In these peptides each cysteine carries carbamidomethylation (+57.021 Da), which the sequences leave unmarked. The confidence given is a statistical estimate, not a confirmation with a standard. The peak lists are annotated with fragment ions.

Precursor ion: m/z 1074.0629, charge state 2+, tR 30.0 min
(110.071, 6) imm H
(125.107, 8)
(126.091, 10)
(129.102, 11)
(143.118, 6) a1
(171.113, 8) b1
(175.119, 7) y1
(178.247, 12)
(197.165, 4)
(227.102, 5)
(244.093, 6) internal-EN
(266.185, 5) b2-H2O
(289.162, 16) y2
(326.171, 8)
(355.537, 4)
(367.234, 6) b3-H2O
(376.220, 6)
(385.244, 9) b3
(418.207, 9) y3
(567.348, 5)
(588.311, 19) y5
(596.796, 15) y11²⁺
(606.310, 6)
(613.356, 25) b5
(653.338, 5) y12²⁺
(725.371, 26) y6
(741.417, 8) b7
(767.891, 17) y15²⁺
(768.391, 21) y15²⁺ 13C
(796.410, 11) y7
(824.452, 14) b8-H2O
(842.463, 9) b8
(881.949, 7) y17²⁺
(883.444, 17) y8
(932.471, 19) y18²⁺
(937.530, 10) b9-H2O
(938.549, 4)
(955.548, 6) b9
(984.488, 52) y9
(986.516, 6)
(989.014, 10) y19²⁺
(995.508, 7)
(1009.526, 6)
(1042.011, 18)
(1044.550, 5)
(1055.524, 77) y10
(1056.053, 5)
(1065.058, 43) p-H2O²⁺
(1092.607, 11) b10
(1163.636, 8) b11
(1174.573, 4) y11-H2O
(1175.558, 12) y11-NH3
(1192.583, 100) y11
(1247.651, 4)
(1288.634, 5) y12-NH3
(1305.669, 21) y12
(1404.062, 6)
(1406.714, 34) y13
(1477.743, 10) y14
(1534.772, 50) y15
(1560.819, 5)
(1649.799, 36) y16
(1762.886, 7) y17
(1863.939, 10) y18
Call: [Acetyl]-KLTLDGATIHATSAHGLENR
Match confidence: fairly confident, 90%
PTMs: acetylation on the N-terminus
Elemental formula: C91H151N29O31
Monoisotopic mass: 2146.1131 Da
Mass error: -0.9 ppm
Matched intensity: 85%
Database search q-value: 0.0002
Neutral mass: 2146.111 Da
Stretches of unproven order: G16-L17

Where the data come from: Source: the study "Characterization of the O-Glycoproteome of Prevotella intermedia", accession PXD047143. The sample under study is from Prevotella intermedia ATCC 25611 = DSM 20706. Protein digestion was performed with trypsin. Recorded on Orbitrap Fusion Lumos.